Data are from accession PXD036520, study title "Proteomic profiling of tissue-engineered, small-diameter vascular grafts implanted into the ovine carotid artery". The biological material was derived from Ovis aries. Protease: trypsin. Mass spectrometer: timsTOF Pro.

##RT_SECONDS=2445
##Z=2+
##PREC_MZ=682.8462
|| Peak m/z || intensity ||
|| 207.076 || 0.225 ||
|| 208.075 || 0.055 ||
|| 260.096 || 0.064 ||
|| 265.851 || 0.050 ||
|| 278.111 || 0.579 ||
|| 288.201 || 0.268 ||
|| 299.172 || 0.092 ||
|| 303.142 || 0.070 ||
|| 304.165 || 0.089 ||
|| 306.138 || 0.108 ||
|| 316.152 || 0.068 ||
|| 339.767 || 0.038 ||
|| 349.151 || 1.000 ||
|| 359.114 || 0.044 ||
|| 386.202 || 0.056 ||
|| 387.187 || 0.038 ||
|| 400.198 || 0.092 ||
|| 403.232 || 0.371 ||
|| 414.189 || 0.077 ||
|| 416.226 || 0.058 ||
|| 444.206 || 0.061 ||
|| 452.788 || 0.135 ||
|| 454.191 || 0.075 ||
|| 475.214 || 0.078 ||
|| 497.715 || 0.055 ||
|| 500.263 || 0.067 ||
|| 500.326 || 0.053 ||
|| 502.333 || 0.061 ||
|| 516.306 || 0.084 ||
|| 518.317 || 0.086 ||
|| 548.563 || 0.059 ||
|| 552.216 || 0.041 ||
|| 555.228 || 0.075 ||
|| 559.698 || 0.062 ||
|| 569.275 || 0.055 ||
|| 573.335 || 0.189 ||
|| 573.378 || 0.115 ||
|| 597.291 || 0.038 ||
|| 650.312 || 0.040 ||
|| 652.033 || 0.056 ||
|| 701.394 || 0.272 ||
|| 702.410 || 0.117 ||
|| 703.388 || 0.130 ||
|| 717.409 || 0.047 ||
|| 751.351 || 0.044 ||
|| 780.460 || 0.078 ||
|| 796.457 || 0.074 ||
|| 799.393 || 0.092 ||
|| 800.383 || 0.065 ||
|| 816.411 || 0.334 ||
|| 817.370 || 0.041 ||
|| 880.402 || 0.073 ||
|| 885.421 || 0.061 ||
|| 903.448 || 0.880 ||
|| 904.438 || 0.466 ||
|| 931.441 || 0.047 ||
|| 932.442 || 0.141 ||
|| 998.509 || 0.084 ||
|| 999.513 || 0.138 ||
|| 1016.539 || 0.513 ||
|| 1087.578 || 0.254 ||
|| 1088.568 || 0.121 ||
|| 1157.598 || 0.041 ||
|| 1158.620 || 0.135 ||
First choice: [Carbamyl]-YAALSDQGLDIR - 0.90
Mods: carbamylation on the N-terminus
Chemical formula: C58H93N17O21
Theoretical neutral mass: 1363.6732 Da
Bond coverage: 10 of 11
Annotated peaks:
| m/z | ion |
|---|---|
| 207.076 | b1 |
| 278.111 | b2 |
| 288.201 | y2 |
| 299.172 | int(QGL) |
| 316.152 | int(LSD) |
| 349.151 | b3 |
| 386.202 | y3-17 |
| 387.187 | int(ALSD) |
| 400.198 | y7-17^2+ |
| 403.232 | y3 |
| 444.206 | int(LSDQ) |
| 500.263 | y9-17^2+ |
| 516.306 | y4 |
| 573.335 | y5 |
| 701.394 | y6 |
| 799.393 | y7-17 |
| 816.411 | y7 |
| 903.448 | y8 |
| 998.509 | y9-18 |
| 999.513 | y9-17 |
| 1016.539 | y9 |
| 1087.578 | y10 |
| 1158.620 | y11 |